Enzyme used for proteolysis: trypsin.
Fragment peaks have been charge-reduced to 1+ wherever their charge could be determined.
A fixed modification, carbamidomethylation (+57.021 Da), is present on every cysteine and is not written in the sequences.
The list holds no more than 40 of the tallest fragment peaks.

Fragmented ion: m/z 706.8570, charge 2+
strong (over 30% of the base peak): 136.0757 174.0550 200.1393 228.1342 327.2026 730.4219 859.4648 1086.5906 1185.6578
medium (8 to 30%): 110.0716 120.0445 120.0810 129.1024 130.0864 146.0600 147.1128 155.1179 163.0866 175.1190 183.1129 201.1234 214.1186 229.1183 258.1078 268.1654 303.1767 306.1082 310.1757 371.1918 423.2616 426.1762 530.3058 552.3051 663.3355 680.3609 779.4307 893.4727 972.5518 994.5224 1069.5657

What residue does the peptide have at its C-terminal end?
Lysine (K).

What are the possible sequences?
#1 IDW[+3.9949]TNVQELYK (90%)

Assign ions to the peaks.
y1	147.1128
y2	310.1757
y3	423.2616
y4	552.3051
y5	680.3609
y6	779.4307
y7	893.4727
y8	994.5224
b2	229.1183
y1-H2O	129.1024
y1-NH3	130.0864
y5-NH3	663.3355
a2	201.1234
internal QEL	371.1918
Imm-Y	136.0757

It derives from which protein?
Cell division cycle and apoptosis regulator protein 1 (LOC118268117, A0A9R0D306, Spodoptera frugiperda), residues 481 to 491 (other genes whose proteins hold it: 1).

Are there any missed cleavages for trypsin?
None.

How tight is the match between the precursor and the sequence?
Compared with the calculated m/z (706.8564), the error amounts to +0.8 ppm.